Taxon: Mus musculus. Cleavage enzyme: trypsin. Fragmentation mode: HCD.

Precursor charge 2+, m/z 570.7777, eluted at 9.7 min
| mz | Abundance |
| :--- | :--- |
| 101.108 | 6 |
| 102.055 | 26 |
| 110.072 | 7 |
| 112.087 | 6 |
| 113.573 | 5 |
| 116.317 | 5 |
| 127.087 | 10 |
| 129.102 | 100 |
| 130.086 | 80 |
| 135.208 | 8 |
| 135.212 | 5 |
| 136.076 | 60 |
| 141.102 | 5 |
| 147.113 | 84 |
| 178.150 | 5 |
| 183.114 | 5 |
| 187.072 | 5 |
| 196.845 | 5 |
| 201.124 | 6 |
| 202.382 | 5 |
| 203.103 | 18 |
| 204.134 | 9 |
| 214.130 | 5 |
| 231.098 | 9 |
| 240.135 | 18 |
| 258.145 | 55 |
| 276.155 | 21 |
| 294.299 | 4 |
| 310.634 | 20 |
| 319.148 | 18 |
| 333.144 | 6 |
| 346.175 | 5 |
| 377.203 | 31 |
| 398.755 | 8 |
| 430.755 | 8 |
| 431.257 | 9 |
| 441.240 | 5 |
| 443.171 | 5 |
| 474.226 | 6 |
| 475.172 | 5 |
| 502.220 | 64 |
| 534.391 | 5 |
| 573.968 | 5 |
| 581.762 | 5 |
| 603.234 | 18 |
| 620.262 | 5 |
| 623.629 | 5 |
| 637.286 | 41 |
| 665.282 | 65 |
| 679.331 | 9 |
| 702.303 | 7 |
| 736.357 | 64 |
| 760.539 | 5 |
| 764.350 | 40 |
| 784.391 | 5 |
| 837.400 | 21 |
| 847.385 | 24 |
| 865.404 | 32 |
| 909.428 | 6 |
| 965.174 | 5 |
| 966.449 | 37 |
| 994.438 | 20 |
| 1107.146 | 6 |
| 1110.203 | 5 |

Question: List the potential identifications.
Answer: (cam)-RC(cam)QYVTEK
Probability correct: 85%

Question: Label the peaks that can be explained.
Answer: 147.113 -> y1, 276.155 -> y2, 377.203 -> y3, 214.130 -> b1, 502.220 -> b3, 665.282 -> b4, 333.144 -> b4^2, 764.350 -> b5, 865.404 -> b6, 994.438 -> b7, 129.102 -> y1-H2O, 130.086 -> y1-NH3, 258.145 -> y2-H2O, 847.385 -> b6-H2O, 474.226 -> a3, 637.286 -> a4, 736.357 -> a5, 837.400 -> a6, 966.449 -> a7, 183.114 -> int(VT-H2O), 201.124 -> int(VT), 203.103 -> int(TE-CO), 231.098 -> int(TE), 101.108 -> immonium K, 102.055 -> immonium E, 112.087 -> immonium R-NH3, 136.076 -> immonium Y